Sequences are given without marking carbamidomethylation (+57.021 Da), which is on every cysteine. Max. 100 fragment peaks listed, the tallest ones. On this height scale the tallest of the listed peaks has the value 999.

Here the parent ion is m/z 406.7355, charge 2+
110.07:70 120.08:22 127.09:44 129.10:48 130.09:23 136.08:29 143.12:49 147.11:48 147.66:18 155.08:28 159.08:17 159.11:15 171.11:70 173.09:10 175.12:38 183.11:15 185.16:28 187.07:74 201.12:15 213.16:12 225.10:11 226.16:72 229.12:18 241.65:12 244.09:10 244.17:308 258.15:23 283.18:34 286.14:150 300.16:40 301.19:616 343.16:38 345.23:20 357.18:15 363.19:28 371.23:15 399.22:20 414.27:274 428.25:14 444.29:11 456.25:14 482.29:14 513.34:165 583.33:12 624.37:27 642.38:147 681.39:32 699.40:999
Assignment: (+42.01)-AGPLSGLR
Probability: 85%
Alternatives: other (15%)
Modified residues: acetylation on the N-terminus; Molecular formula: C35H61N11O11; Calculated monoisotopic mass: 811.4552 Da; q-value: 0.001; Protein: Alpha-methylacyl-CoA racemase (mcr, O06543); Residues: 2-9; Observed mass: 811.456 Da; Stretches of unproven order: P3-S5, G6-L7
Assignments:
| m/z | ion |
|---|---|
| 175.12 | y1 |
| 258.15 | internal LSG |
| 345.23 | y3 |
| 371.23 | internal LSGL |
| 624.37 | y6-H2O |
| 642.38 | y6 |
| 681.39 | y7-H2O |
| 699.40 | y7 |
Probable co-eluting peptide: IGEVIGPK (2+, m/z 406.75): y1 147.11, b2 171.11, y2 244.17, b3 300.16, y3 301.19, b4 399.22, y4 414.27, y5 513.34

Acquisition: Source organism: Mycobacterium tuberculosis H37Rv. Digestion was done with trypsin. Mass spectrometer: Orbitrap Eclipse.